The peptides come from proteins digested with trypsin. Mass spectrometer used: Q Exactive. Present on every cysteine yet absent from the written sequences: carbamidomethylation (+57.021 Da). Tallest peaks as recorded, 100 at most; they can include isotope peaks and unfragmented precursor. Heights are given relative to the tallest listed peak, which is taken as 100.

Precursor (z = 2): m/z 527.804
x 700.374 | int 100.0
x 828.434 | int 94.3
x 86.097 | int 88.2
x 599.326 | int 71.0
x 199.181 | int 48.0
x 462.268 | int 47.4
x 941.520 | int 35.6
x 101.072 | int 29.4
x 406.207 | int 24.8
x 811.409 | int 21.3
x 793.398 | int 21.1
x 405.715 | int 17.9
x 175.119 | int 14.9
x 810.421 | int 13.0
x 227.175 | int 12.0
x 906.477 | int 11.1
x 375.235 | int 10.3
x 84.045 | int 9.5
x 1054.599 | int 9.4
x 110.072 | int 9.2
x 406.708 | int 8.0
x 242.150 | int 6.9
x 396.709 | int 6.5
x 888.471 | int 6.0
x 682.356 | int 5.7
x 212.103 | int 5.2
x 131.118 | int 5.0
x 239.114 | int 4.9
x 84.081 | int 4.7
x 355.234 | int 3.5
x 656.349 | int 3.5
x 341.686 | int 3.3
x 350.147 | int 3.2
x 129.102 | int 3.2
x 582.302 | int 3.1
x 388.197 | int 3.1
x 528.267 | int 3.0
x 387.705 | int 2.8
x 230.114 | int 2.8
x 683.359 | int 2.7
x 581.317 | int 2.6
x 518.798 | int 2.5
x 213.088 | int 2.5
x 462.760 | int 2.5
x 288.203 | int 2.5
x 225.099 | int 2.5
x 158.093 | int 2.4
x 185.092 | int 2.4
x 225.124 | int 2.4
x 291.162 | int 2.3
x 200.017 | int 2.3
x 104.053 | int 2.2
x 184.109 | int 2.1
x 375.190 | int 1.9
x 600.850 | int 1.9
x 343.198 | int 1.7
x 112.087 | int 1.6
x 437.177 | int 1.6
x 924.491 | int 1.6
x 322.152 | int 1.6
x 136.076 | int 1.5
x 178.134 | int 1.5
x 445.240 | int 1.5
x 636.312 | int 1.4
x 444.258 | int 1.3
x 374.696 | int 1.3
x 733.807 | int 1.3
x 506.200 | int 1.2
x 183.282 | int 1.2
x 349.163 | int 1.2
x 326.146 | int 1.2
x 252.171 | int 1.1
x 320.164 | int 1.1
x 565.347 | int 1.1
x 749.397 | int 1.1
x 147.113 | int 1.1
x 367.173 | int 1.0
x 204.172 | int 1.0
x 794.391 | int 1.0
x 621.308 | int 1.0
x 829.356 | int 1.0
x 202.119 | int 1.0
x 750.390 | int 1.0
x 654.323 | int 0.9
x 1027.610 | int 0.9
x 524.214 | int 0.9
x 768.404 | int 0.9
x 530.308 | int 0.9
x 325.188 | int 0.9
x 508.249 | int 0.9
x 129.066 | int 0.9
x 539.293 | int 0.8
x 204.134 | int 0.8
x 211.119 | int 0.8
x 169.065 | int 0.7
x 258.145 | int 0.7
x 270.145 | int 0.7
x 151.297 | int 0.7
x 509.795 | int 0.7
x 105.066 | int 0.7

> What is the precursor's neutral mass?
Neutral mass: 1053.593 Da; formula: (m/z − 1.00728) × 2.

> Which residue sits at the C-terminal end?
R, arginine.

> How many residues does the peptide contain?
Number of residues: 9.

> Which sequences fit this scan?
1. LLQTHSSIR (99%)

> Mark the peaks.
84.05 immonium Q-17; 86.10 immonium L/I; 101.07 immonium Q; 110.07 immonium H; 112.09 immonium R-17; 158.09 y1-17; 175.12 y1; 199.18 a2; 202.12 internal-QT-28; 211.12 internal-TH-28; 212.10 internal-QT-18; 225.10 internal-HS; 227.18 b2; 230.11 internal-QT; 239.11 internal-TH; 242.15 internal-LQ; 288.20 y2; 291.16 y5-18^2; 325.19 internal-LQT-18; 326.15 internal-THS; 341.69 y6-18^2; 343.20 internal-LQT; 349.16 internal-QTH-18; 355.23 b3; 367.17 internal-QTH; 375.24 y3; 405.72 y7-18^2; 406.21 y7-17^2; 406.71 y7-17^2 isotope; 444.26 y4-18; 445.24 y4-17; 462.27 y4; 518.80 p-18^2; 581.32 y5-18; 582.30 y5-17; 599.33 y5; 700.37 y6; 749.40 b7-18; 810.42 y7-18; 811.41 y7-17; 828.43 y7; 924.49 y8-17; 941.52 y8; 1054.60 p

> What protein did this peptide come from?
NADPH-dependent oxidoreductase (FUT82_01055, A0AAF1DBH7, Treponema phagedenis), residues 7 to 15; it is shared, with other genes numbering 1.